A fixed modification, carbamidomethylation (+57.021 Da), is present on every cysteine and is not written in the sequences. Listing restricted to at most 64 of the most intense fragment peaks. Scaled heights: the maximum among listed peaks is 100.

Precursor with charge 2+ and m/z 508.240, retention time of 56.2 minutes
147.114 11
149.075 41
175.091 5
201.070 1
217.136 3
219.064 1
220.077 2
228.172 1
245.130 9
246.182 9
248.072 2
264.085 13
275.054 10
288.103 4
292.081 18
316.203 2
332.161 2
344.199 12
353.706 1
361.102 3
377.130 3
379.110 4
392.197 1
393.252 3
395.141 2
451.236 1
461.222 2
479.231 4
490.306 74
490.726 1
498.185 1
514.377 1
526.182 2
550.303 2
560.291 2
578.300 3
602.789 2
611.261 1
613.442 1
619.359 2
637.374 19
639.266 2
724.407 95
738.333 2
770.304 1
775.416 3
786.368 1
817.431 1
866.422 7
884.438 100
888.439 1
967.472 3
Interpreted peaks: 884.438 = y7 | 724.407 = y6 | 490.306 = y4 | 637.374 = y5 | 292.081 = b2 | 264.085 = a2 | 344.199 = int. PFV | 147.114 = y1 | 245.130 = int. FP | 246.182 = y2 | 866.422 = y7-H2O | 479.231 = int. SFPF | 379.110 = b3 | 377.130 = int. CSF-H2O | 393.252 = y3 | 217.136 = int. FP-CO | 361.102 = b3-H2O | 248.072 = int. CS | 332.161 = int. SFP | 526.182 = b4 | 220.077 = int. CS-CO | 395.141 = int. CSF | 392.197 = int. FPF | 228.172 = y2-H2O | 498.185 = a4 | 353.706 = y6-H2O 2+ | 770.304 = b6
Proposed peptide: MCSFPFVK - firm
Modified residues: only the fixed ones
Formula: C47H70N10O11S2
Observed mass: 1014.465 Da
Residues whose order the peaks leave open: none

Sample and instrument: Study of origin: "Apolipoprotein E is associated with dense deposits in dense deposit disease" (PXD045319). The material is from Homo sapiens. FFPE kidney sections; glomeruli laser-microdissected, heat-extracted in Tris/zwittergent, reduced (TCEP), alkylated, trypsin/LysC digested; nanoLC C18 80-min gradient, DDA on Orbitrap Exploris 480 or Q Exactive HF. Experimental condition: material: laser-microdissected glomeruli (FFPE kidney biopsy); clinical group: C3 glomerulonephritis. Proteolytic enzyme: trypsin.